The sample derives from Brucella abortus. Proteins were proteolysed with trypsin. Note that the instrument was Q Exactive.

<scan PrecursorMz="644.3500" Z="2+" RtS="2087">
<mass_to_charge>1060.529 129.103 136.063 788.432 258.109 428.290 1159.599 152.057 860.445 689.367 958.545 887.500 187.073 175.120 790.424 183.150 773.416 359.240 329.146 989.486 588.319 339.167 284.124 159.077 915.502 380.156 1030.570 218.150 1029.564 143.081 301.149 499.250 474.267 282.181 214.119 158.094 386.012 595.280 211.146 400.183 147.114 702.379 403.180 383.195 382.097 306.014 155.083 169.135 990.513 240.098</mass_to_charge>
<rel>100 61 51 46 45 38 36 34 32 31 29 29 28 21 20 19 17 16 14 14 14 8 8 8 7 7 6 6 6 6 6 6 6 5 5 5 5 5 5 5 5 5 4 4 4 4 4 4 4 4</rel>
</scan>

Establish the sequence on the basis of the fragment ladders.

For the precursor at m/z 644.3500 in charge state 2+, the neutral mass is 1286.685 Da.

y ladder from the C-terminus, baseline water + proton = 19.018:
y1 175.120: +156.102 = R
y3 359.240: +184.120 = a gap that fits A + L/I (order open)
y4 474.267: +115.027 = D
y6 702.379: +228.112 = a gap that fits D + L/I, or E + V, or M + P (order open)
y7 773.416: +71.037 = A
y8 860.445: +87.029 = S
y9 989.486: +129.041 = E
y10 1060.529: +71.043 = A
y11 1159.599: +99.070 = V
From the last y ion up to MH+: 128.09 = K

Sequence with mass gaps: KVAESA(228.112 Da)D(184.120 Da)R.

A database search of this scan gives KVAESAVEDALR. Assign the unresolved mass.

- VE: calculated 228.111, observed 228.112
- AL: calculated 184.121, observed 184.120
Its calculated mass is 1286.683 Da, and the precursor gives 1286.685.

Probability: 99%
Annotated peaks: y1-NH3+ (158.094), y1+ (175.120), b2-NH3+ (211.146), b3-NH3+ (282.181), y3+ (359.240), y4+ (474.267), y6+ (702.379), y7+ (773.416), y8+ (860.445), y9+ (989.486), y10+ (1060.529), y11+ (1159.599)